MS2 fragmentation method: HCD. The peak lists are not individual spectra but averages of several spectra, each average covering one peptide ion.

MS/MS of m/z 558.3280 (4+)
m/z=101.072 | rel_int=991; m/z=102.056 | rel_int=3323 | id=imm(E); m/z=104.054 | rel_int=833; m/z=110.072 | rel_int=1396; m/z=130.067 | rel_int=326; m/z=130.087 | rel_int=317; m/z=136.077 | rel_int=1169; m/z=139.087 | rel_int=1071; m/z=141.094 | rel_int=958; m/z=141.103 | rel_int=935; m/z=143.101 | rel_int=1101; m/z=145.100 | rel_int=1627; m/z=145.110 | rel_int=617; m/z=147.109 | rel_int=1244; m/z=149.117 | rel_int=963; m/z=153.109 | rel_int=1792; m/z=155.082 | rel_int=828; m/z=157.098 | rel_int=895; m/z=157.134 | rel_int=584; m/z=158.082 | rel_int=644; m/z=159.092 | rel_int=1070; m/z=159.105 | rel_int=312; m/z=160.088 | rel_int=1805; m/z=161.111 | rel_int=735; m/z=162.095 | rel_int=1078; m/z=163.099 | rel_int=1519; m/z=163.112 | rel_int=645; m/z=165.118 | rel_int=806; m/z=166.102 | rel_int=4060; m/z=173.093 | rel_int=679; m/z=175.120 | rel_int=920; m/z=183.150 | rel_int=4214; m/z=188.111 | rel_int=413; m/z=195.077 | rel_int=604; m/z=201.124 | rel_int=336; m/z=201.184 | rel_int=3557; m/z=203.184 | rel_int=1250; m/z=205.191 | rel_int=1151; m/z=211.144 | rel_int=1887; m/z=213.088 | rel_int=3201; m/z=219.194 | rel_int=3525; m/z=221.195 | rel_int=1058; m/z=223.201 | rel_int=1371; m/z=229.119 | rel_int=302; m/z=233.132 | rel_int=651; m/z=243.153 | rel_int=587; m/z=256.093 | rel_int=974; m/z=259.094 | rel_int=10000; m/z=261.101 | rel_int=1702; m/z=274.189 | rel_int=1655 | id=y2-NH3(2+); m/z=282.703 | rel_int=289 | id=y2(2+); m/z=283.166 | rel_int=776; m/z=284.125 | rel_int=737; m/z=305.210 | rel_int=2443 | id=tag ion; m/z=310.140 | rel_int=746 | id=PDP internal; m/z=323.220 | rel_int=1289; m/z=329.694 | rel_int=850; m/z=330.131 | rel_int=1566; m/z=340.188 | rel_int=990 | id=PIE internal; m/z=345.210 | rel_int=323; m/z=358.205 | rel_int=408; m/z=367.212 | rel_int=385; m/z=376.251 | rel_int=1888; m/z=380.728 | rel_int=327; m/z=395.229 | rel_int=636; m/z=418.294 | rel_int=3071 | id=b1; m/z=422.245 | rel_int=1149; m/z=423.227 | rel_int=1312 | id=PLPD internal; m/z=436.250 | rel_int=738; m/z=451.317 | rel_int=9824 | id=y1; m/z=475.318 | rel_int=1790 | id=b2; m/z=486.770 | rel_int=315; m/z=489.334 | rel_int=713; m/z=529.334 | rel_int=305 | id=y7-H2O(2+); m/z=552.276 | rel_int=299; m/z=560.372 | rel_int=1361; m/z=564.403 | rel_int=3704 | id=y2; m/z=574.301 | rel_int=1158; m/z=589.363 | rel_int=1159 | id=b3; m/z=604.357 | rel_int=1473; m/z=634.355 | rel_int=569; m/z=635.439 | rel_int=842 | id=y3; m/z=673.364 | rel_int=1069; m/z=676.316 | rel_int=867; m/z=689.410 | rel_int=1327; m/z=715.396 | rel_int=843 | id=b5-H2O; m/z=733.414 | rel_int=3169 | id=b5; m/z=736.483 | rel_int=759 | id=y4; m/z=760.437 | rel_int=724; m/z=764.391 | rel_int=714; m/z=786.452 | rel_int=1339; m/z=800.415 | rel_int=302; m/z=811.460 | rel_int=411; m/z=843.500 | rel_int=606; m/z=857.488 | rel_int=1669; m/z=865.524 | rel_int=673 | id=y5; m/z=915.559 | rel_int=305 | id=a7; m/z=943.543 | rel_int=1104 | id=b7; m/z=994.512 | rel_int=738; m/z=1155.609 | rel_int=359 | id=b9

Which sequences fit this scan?
- [iTRAQ8plex]-IGNSGPLPDPIETAIK[iTRAQ8plex] - near certain

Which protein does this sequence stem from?
Aconitate hydratase A (acnA, P25516), residues 505 to 520.

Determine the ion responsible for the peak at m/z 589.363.
The peak at m/z 589.363 is b3: the first 3 residues (IGN), charge 1+.

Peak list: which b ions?
b1, b2, b3, b5, b7 and b9.

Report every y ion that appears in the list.
y1, y2, y3, y4 and y5.